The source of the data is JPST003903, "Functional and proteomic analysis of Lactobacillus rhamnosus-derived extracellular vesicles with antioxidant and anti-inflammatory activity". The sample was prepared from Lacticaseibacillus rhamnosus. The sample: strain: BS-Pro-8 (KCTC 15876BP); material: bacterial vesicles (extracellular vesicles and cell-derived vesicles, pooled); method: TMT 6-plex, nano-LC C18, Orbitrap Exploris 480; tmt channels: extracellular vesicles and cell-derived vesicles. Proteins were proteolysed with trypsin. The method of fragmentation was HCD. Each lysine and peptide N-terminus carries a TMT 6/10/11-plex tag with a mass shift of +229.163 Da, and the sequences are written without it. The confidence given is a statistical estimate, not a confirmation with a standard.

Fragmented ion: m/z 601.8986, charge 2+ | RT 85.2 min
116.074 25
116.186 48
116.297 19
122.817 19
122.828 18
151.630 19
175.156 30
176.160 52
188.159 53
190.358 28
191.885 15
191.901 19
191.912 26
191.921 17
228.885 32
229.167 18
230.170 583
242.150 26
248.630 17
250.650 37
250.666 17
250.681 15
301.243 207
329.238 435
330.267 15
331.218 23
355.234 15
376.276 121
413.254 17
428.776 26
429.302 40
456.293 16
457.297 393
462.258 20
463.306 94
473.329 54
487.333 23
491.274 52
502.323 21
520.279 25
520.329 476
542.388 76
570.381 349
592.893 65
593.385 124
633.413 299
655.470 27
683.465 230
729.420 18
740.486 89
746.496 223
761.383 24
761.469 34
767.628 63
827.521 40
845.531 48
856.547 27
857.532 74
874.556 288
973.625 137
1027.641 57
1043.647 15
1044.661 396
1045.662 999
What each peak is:
- 376.276: y1 +K
- 463.306: y2 +S
- 520.329: y3 +G
- 633.413: y4 +I
- 746.496: y5 +L
- 874.556: y6 +Q
- 329.238: b1 +V
- 457.297: b2 +Q
- 570.381: b3 +L
- 683.465: b4 +I
- 740.486: b5 +G
- 827.521: b6 +S
- 502.323: y3-H2O
- 856.547: y6-H2O
- 857.532: y6-NH3
- 428.776: y6-H2O 2+
- 301.243: a1
- 429.302: a2
- 542.388: a3
- 655.470: a4
- 592.893: precursor-H2O 2+
- 593.385: precursor-NH3 2+
- 242.150: internal-QL
- 355.234: internal-QLI
- 230.170: whole tag
Candidate: VQLIGSK
Match probability: 0.99
Modifications: only the fixed ones
Theoretical neutral mass: 1201.7800 Da
Mass error: +2.2 ppm
Matched intensity: 63%
Cleavages seen: 6 of 6
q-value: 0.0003
Organism: Lacticaseibacillus rhamnosus